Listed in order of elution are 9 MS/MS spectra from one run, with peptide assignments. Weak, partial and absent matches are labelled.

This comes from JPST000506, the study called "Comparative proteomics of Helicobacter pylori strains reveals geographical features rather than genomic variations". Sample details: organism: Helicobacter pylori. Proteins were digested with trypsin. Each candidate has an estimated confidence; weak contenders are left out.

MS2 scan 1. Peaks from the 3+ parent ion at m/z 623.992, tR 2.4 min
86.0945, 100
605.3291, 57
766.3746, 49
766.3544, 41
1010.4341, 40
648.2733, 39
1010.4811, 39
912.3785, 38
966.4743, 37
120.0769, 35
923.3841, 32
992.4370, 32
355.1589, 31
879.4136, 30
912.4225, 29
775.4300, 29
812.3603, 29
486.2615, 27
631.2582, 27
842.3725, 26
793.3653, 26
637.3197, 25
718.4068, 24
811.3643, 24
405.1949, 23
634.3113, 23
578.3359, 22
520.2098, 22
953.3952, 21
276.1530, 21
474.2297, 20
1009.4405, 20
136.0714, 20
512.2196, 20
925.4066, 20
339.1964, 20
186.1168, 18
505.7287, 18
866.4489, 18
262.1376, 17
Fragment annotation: 262.1376 [y2] | 637.3197 [y5] | 766.3544 [y6] | 966.4743 [y8] | 605.3291 [b5] | 718.4068 [b6] | 775.4300 [b7] | 474.2297 [b4-H2O] | 86.0945 [immonium L/I]
Interpretation: KTDFILGQSLEDFLDK as its M+1 isotope - confident
PTMs: none; Chemical formula: C85H133N19O28; Theoretical neutral mass: 1867.9567 Da; Bond coverage: 7 of 15; Protein match: tRNA U34 carboxymethyltransferase (cmoB, O25173)

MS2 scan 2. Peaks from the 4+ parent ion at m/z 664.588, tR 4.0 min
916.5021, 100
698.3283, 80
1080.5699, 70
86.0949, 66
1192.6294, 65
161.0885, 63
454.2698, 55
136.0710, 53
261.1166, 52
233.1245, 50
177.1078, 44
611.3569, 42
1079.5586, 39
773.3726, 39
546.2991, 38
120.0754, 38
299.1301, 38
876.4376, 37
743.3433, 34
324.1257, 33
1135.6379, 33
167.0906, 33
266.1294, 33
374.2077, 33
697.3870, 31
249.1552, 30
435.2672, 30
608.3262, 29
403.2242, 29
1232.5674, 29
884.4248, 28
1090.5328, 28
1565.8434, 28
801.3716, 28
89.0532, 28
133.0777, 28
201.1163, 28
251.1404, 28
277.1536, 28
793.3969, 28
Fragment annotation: 454.2698 [y4] | 916.5021 [y7] | 1079.5586 [y8] | 1192.6294 [y9] | 1565.8434 [y12] | 876.4376 [y14(2+)] | 608.3262 [y15(3+)] | 1090.5328 [b11] | 161.0885 [a2] | 374.2077 [PYL internal] | 86.0949 [immonium L/I]
Interpretation: TSSVAYSHASVPYLLYYLE[Carbamidomethyl]HGLK - unlikely / TSSVAYSHASVPYLLYYLEH[Carbamidomethyl]GLK - unlikely

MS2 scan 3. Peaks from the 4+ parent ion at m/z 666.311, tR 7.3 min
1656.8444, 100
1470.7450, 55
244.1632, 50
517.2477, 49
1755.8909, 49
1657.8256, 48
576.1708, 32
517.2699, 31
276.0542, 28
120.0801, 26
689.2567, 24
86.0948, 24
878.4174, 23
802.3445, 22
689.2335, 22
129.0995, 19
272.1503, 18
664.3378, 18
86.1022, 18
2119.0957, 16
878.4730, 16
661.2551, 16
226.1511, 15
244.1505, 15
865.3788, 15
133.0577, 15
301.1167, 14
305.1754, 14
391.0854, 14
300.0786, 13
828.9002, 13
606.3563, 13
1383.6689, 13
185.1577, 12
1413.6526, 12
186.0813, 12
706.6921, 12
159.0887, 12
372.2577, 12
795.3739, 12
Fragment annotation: nothing assigned
Interpretation: no reliable match

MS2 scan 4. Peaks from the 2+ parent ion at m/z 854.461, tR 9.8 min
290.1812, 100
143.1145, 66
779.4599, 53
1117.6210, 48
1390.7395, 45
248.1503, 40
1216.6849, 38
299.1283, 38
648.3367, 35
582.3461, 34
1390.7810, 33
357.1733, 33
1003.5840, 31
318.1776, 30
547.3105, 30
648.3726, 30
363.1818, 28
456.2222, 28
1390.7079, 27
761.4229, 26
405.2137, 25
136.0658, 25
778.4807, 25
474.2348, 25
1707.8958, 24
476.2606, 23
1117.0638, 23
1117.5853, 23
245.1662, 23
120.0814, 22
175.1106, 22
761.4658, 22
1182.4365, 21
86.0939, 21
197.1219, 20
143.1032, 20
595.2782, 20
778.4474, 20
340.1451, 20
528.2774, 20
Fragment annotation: 363.1818 [y3] | 476.2606 [y4] | 547.3105 [y5] | 648.3726 [y6] | 761.4229 [y7] | 1003.5840 [y9] | 1117.6210 [y10] | 1216.6849 [y11] | 1390.7395 [y13] | 318.1776 [b2] | 405.2137 [b3] | 474.2348 [b4-H2O] | 143.1145 [a1] | 290.1812 [a2] | 357.1733 [NEI internal] | 86.0939 [immonium L/I] | 120.0814 [immonium F]
Interpretation: [Carbamidomethyl]-LFSSVNEIITAIDTK - possible

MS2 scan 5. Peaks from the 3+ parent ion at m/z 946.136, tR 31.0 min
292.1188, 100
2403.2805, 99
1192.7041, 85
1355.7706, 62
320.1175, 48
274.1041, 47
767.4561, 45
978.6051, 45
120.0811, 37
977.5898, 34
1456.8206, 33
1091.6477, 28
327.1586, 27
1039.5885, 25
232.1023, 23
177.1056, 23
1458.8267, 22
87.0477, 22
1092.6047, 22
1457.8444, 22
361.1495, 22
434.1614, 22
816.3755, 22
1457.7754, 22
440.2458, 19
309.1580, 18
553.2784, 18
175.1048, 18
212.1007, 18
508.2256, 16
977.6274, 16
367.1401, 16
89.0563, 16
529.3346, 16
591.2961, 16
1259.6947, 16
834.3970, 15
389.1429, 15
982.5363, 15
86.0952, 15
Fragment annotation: 529.3346 [y4] | 767.4561 [y6] | 977.5898 [y8] | 1091.6477 [y9] | 1192.7041 [y10] | 1355.7706 [y11] | 1456.8206 [y12] | 982.5363 [y16(2+)] | 2403.2805 [y20] | 320.1175 [b2] | 434.1614 [b3] | 292.1188 [a2] | 508.2256 [LSC[Carbamidomethyl]F internal] | 86.0952 [immonium L/I] | 120.0811 [immonium F] | 1457.8444 [y12+i] | 1458.8267 [y12+2i]
Interpretation: [Carbamidomethyl]-DFNPTQLSC[Carbamidomethyl]FITYTNPITHQIIR - unlikely / D[Carbamidomethyl]FNPTQLSC[Carbamidomethyl]FITYTNPITHQIIR - unlikely

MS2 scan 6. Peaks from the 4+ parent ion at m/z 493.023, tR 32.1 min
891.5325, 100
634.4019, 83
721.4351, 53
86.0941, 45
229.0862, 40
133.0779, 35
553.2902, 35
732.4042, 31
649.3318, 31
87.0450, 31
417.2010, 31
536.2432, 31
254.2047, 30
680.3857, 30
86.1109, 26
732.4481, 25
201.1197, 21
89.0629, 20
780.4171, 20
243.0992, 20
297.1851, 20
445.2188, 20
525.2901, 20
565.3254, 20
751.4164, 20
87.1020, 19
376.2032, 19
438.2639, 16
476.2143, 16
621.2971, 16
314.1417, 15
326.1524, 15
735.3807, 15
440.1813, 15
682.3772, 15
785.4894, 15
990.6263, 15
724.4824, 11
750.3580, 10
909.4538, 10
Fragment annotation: 634.4019 [y5] | 721.4351 [y6] | 891.5325 [y8] | 990.6263 [y9] | 229.0862 [b2] | 326.1524 [b3] | 440.1813 [b5] | 553.2902 [b6] | 780.4171 [b8] | 785.4894 [y15-NH3(2+)] | 536.2432 [b6-NH3] | 649.3318 [b7-NH3] | 525.2901 [a6] | 86.0941 [immonium L/I]
Interpretation: [Carbamidomethyl]-GNPGGLLNQAVGLSNLFIK - likely

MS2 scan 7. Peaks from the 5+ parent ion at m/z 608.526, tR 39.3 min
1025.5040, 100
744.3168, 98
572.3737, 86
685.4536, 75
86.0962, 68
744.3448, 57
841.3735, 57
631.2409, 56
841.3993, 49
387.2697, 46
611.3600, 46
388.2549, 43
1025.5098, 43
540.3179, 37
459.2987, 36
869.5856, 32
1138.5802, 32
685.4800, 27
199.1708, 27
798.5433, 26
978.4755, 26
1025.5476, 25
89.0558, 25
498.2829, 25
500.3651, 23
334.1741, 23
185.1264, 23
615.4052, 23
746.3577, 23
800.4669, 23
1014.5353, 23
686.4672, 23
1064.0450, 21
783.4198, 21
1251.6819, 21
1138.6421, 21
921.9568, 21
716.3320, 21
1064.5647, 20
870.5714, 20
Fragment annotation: 387.2697 [y3] | 500.3651 [y4] | 800.4669 [y7] | 921.9568 [b15(2+)] | 978.4755 [b16(2+)] | 783.4198 [y7-NH3] | 498.2829 [y9-NH3(2+)] | 86.0962 [immonium L/I]
Interpretation: [Carbamidomethyl]-SPLDNKPFEEYLHSQIAVIGENILVR - unlikely

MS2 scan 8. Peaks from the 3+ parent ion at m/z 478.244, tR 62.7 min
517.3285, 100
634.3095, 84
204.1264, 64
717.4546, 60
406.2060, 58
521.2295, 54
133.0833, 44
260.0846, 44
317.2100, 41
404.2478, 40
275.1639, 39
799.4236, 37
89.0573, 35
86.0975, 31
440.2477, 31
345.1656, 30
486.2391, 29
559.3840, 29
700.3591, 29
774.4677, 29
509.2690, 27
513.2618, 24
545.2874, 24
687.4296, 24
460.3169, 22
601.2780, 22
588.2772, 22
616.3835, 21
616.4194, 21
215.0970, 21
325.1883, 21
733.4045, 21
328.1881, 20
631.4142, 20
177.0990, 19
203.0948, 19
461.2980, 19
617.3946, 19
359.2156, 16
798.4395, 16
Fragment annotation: nothing assigned
Interpretation: unidentified

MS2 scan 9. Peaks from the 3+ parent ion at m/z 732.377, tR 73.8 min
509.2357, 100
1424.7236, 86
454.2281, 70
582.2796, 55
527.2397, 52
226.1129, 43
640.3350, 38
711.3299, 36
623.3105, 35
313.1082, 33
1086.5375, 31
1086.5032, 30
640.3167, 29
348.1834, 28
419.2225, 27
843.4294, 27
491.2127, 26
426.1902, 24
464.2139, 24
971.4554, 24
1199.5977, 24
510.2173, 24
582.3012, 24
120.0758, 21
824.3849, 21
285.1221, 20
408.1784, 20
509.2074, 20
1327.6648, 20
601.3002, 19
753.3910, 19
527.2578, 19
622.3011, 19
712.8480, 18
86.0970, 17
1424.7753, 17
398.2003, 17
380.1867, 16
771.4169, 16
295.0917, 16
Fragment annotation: 348.1834 [y3] | 419.2225 [y4] | 582.2796 [y5] | 711.3299 [y6] | 824.3849 [y7] | 971.4554 [y8] | 1086.5032 [y9] | 1199.5977 [y10] | 1327.6648 [y12] | 1424.7236 [y13] | 712.8480 [y13(2+)] | 771.4169 [b7] | 313.1082 [b3-H2O] | 426.1902 [b4-H2O] | 527.2397 [b5-H2O] | 640.3350 [b6-H2O] | 753.3910 [b7-H2O] | 226.1129 [PGA internal] | 454.2281 [PGALD internal] | 601.3002 [PGALDF internal] | 86.0970 [immonium L/I]
Interpretation: [Carbamidomethyl]-EGSLTLIPGALDFLEYANSK - unlikely / E[Carbamidomethyl]GSLTLIPGALDFLEYANSK - unlikely